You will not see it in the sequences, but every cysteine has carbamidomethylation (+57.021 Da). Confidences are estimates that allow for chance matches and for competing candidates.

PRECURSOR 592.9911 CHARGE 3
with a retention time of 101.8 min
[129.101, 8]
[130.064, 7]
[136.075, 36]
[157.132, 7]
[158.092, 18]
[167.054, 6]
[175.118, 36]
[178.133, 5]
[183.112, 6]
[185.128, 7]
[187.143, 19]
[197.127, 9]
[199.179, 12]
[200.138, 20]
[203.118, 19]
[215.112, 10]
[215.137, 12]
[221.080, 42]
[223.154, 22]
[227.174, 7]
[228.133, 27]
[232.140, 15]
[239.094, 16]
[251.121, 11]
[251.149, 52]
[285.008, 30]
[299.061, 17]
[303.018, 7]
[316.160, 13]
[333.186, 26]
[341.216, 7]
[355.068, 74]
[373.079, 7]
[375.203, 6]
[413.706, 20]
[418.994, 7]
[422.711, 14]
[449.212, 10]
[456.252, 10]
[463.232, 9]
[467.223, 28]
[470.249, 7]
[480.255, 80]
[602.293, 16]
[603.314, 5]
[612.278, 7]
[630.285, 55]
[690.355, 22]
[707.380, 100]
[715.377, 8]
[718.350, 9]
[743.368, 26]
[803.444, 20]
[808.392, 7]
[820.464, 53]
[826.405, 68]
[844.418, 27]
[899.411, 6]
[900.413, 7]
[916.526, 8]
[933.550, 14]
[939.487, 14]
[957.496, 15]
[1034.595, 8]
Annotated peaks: 175.118 y1 +R, 232.140 y2 +G, 333.186 y3 +T, 480.255 y4 +F, 707.380 y6 +NL, 820.464 y7 +L, 933.550 y8 +L, 1034.595 y9 +T, 251.149 b2 +HL, 467.223 b4 +SE, 630.285 b5 +Y, 743.368 b6 +L, 844.418 b7 +T, 422.711 b7++, 957.496 b8 +L, 158.092 y1-NH3, 215.112 y2-NH3, 316.160 y3-NH3, 463.232 y4-NH3, 690.355 y6-NH3, 803.444 y7-NH3, 916.526 y8-NH3, 449.212 b4-H2O, 612.278 b5-H2O, 826.405 b7-H2O, 413.706 b7-H2O++, 939.487 b8-H2O, 470.249 b8-H2O++, 223.154 a2, 602.293 a5, 715.377 a6, 187.143 internal LT-CO, 197.127 internal LT-H2O, 199.179 internal LL-CO, 200.138 internal LN-CO, 215.137 internal LT, 227.174 internal LL, 228.133 internal LN, 341.216 internal LLN, 375.203 internal NLF, 136.075 immonium Y
Assignment: HLSEYLTLLNLFTGR [0.99]
Modifications: none
Chemical formula: C82H129N21O23
Monoisotopic mass: 1775.9570 Da
Mass error: -3.1 ppm
Bonds covered: 11 of 14
Protein: Trehalose synthase (treT, A0A0K2GH21)
Protein positions: 385-399
Organism: Nitrospira moscoviensis
Neutral mass: 1775.951 Da
Residues whose order the peaks leave open: H1-L2, S3-E4, N10-L11

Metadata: Material from Nitrospira moscoviensis was analysed. Conditions of this sample: run type: fraction series; strain: M-1; genome: NZ_CP011801.1; material: cells; medium: NOB mineral salts medium with nitrite; setting: membrane bioreactor, steady state; extract: soluble protein fraction, high pH reversed-phase fractionated; fraction: high pH fraction 8. Digestion of the proteins employed trypsin. Spectrometer: Q Exactive.